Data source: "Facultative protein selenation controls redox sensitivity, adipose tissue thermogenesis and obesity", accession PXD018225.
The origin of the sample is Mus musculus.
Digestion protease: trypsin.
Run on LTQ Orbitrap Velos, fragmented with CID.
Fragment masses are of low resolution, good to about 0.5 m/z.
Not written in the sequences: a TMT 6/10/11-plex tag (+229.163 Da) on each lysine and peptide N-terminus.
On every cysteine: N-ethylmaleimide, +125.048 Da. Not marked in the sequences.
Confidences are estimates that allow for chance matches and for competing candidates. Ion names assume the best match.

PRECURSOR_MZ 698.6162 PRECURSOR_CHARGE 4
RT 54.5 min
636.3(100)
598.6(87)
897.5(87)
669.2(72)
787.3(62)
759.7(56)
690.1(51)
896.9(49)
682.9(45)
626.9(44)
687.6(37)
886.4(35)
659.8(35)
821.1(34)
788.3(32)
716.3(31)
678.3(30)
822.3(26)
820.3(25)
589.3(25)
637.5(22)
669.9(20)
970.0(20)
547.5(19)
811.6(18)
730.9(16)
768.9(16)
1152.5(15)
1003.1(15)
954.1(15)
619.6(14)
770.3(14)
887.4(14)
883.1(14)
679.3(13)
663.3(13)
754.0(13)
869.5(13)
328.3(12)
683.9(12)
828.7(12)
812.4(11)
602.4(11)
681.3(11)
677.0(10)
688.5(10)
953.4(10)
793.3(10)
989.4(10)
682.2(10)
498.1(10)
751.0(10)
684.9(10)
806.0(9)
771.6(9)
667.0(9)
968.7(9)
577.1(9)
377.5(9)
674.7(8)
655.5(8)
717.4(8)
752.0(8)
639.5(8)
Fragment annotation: 602.4 (y5), 716.3 (y6), 787.3 (y7), 886.4 (y8), 547.5 (y15³⁺), 989.4 (b6), 828.7 (b12²⁺), 896.9 (b13²⁺), 598.6 (b13³⁺), 953.4 (b14²⁺), 636.3 (b14³⁺), 1003.1 (b15²⁺), 669.2 (b15³⁺), 730.9 (b17³⁺), 770.3 (y7-NH3), 869.5 (y8-NH3), 1152.5 (b7 or b18²⁺), 717.4 (y6 13C), 788.3 (y7 13C), 887.4 (y8 13C)
What it could be:
1. CVSTPFYPHIVGHLVANNQQGR - near certain
Modifications: only the fixed ones; Formula: C122[13C]4H192N35[15N]O34S; Precursor error: +4.7 ppm; Taxon: Mus musculus; Precursor neutral mass: 2790.436 Da; Order not shown by the fragments: C1-F6, P8-G12, N18-R22